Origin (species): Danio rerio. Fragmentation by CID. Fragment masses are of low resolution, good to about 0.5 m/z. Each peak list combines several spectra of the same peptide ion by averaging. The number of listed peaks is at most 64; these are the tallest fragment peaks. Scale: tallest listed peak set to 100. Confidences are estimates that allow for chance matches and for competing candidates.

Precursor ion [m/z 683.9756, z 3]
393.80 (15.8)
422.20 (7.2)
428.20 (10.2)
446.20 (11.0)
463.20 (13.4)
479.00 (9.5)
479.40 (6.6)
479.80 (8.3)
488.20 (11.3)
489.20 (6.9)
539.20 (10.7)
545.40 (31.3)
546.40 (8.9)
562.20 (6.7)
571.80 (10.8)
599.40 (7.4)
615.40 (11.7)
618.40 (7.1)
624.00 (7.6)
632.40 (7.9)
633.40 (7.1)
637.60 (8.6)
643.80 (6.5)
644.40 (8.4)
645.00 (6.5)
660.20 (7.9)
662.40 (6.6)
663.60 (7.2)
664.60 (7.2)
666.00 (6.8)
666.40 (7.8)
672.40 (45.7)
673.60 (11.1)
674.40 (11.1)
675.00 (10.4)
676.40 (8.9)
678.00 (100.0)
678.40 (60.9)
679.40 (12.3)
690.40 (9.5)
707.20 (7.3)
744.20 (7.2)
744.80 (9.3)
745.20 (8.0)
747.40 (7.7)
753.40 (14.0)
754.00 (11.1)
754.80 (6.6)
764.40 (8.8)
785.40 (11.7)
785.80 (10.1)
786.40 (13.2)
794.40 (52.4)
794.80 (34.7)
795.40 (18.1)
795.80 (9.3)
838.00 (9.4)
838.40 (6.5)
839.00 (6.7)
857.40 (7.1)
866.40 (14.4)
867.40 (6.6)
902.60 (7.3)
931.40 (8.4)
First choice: GNFGSPFGGSGQGGGPGSGGANAR - firm, 99%
PTMs: none | Molecular formula: C84H124N30O31 | Share of listed intensity explained: 48% | Residues the ladder does not order: G1-F3, P6-F7, G11-Q12, P16-G17, G20-R24
Annotated peaks: 393.80 [y9++] | 446.20 [b5-NH3] | 463.20 [b5] | 479.40 [y12++] | 488.20 [y5] | 545.40 [y6] | 546.40 [y6 iso1] | 571.80 [y14++] | 615.40 [y15++] | 632.40 [y7] | 643.80 [y16++] | 672.40 [y17++] | 678.00 [p-H2O+++] | 707.20 [b7] | 747.40 [b8-NH3] | 753.40 [b18++] | 764.40 [b8] | 786.40 [y9] | 794.40 [y19++] | 838.00 [y20++] | 866.40 [y21++]